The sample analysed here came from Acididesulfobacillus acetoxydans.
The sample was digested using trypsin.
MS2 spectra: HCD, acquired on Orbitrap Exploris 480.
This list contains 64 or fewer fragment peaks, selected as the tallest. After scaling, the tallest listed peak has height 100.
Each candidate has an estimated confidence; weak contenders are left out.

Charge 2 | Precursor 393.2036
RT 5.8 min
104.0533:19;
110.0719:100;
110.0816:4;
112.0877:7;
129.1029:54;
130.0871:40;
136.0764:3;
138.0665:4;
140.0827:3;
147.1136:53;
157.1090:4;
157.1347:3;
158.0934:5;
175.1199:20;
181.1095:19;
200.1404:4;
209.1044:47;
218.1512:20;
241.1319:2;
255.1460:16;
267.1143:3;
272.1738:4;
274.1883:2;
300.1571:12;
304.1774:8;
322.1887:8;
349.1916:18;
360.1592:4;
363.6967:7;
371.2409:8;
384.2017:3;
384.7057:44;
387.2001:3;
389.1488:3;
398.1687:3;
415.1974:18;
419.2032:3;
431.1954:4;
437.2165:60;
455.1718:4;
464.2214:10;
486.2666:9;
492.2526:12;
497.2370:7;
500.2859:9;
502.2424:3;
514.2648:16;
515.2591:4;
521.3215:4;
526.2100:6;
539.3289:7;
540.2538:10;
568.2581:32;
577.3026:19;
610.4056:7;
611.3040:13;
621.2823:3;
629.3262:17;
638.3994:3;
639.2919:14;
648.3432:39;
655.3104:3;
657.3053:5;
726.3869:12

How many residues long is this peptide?
The peptide is 7 residues long.

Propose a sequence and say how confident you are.
HAIDMAK [0.99]

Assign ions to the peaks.
104.0533 M immonium
110.0719 H immonium
129.1029 y1-H2O
130.0871 y1-NH3
147.1136 y1
181.1095 a2
200.1404 y2-H2O
209.1044 b2
218.1512 y2
300.1571 internal AID
304.1774 b3-H2O
322.1887 b3
349.1916 y3
360.1592 internal IDM
384.2017 prec-H2O²⁺
419.2032 b4-H2O
431.1954 internal AIDM
437.2165 b4
464.2214 y4
568.2581 b5
577.3026 y5
611.3040 a6
621.2823 b6-H2O
639.2919 b6
648.3432 y6

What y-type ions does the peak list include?
y1, y2, y3, y4, y5 and y6.

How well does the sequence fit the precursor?
Compared with the calculated m/z (393.2024), the error amounts to +3.2 ppm.

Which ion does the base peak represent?
The peak at m/z 110.0719 comes from H immonium, that is, the immonium ion of histidine.